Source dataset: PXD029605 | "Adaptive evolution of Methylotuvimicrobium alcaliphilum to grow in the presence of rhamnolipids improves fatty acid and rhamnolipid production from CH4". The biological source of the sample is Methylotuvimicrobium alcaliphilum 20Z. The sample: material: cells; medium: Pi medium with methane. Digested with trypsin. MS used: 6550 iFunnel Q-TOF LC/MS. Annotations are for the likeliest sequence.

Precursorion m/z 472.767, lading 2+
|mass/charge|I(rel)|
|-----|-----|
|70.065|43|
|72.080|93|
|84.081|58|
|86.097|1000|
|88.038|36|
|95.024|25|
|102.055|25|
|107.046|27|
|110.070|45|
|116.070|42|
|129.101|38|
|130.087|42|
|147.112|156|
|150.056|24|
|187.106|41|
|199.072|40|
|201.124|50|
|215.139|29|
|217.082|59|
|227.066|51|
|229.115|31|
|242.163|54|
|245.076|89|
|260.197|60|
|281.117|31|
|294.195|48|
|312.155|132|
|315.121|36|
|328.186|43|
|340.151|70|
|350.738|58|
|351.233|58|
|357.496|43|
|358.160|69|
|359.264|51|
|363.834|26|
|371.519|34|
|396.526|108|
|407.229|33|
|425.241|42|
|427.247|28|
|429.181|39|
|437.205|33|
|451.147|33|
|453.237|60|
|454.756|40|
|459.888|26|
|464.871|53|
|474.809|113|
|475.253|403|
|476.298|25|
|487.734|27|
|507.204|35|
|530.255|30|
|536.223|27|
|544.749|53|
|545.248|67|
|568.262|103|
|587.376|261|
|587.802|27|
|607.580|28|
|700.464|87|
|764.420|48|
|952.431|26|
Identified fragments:
* 86.097 = L/I immonium
* 587.376 = y5+
* 147.112 = y1+
* 568.262 = b5-H2O+
* 72.080 = V immonium
* 245.076 = b2+
* 700.464 = y6+
* 340.151 = b3-H2O+
* 358.160 = b3+
* 260.197 = y2+
* 453.237 = b4-H2O+
* 217.082 = a2+
* 350.738 = y6++
* 84.081 = K-NH3 immonium
* 359.264 = y3+
* 227.066 = b2-H2O+
* 294.195 = y5++
* 328.186 = int IDV
* 130.087 = y1-NH3+
* 129.101 = y1-H2O+
* 88.038 = D immonium
* 102.055 = a1+
Top hit: EDIIDVLK
Assignment confidence: very strong, 99%
Alternatives: none
Calculated monoisotopic mass: 943.5226 Da; Matched intensity: 54%; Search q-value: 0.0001; Protein: DNA-directed RNA polymerase subunit beta (rpoB, G4STM5); Position in protein: 429-436; Neutral mass: 943.519 Da